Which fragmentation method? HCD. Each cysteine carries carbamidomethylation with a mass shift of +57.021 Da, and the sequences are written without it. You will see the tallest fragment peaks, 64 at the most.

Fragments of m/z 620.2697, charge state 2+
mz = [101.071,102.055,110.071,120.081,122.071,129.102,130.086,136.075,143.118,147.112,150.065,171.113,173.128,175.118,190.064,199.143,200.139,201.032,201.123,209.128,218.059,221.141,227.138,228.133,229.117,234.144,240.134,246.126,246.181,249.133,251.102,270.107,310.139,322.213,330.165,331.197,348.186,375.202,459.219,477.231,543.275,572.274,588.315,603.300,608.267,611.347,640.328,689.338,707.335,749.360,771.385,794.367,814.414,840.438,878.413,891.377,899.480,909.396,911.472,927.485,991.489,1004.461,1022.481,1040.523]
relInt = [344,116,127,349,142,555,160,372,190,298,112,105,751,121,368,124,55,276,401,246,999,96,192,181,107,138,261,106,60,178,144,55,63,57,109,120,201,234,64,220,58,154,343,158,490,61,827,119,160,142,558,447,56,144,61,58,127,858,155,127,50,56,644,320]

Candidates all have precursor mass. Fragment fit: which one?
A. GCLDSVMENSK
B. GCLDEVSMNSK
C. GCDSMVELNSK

Which one? A, GCLDSVMENSK.

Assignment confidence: 99%
What each peak is: imm E = 102.06 | y1-H2O = 129.10 | y1-NH3 = 130.09 | y1 = 147.11 | a2 = 190.06 | b2 = 218.06 | y2 = 234.14 | y3 = 348.19 | y4-H2O = 459.22 | y4 = 477.23 | y5 = 608.27 | y6 = 707.34 | y7 = 794.37 | y8-H2O = 891.38 | y8 = 909.40 | y9-H2O = 1004.46 | y9 = 1022.48